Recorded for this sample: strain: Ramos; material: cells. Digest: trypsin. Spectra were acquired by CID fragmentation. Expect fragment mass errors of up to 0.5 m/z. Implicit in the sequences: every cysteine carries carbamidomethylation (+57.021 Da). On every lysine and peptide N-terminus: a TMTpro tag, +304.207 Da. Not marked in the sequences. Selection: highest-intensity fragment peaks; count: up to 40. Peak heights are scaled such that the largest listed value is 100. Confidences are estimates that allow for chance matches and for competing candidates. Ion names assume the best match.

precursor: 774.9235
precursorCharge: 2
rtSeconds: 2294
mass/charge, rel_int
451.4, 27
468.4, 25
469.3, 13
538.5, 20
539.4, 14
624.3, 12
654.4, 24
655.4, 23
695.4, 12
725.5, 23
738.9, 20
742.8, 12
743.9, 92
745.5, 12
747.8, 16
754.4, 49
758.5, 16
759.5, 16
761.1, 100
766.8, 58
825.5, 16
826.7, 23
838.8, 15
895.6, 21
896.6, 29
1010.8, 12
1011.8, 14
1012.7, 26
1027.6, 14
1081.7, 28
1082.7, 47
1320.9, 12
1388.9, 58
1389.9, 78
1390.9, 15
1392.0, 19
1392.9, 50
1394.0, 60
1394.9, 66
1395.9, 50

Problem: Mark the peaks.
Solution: 1081.7 is y7; 451.4 is y1; 468.4 is b1; 654.4 is b3; 895.6 is y5; 538.5 is y2; 825.5 is b5

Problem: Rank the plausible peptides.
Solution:
- YGEGNWSK (98%)

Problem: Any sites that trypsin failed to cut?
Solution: None.